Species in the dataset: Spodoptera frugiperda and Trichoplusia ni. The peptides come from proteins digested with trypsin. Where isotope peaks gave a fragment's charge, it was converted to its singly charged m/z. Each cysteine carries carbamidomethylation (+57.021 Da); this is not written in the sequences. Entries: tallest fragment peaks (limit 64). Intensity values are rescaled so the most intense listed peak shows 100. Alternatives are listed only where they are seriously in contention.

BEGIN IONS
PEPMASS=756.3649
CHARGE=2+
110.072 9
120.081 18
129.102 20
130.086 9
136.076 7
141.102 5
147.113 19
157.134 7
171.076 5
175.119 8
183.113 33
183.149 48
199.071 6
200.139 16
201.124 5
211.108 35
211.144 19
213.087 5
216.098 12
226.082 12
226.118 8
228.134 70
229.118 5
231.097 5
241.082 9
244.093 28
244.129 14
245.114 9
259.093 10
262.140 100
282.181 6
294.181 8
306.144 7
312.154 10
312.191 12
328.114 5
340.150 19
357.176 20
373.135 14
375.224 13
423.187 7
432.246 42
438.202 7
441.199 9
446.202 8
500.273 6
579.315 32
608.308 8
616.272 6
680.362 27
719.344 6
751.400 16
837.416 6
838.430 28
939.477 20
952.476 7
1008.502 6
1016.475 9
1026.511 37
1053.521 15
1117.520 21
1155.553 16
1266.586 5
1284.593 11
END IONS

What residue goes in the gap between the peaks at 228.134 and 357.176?
The difference is 129.042, which corresponds to glutamate (E), residue mass 129.043.

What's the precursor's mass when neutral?
1510.715 Da, where the mass equals 2 times (m/z − 1.00728).

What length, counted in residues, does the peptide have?
It has 14 residues.

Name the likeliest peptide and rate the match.
LNEESTSATFGIN[Deamidated]K, 99%

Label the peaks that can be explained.
y1 147.113 | y2 262.140 | y3 375.224 | y4 432.246 | y5 579.315 | y6 680.362 | y7 751.400 | y8 838.430 | y9 939.477 | y10 1026.511 | y11 1155.553 | y12 1284.593 | b2 228.134 | b3 357.176 | y1-H2O 129.102 | y1-NH3 130.086 | y2-H2O 244.129 | y2-NH3 245.114 | y10-H2O 1008.502 | y12-H2O 1266.586 | b2-NH3 211.108 | b3-NH3 340.150 | a2 200.139 | internal-IN[Deamidated]-CO 201.124 | internal-NE-CO 216.098 | internal-NE-H2O 226.082 | internal-IN[Deamidated] 229.118 | internal-EE-CO 231.097 | internal-EE-H2O 241.082 | internal-NE 244.093 | internal-EE 259.093 | internal-TFG 306.144 | internal-NEE 373.135 | F immonium 120.081

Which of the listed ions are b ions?
b2 and b3.

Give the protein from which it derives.
SFRICE_025813 (LOC118264679, A0A2H1W9H6, Spodoptera frugiperda), residues 74 to 87.

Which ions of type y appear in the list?
y1, y2, y3, y4, y5, y6, y7, y8, y9, y10, y11 and y12.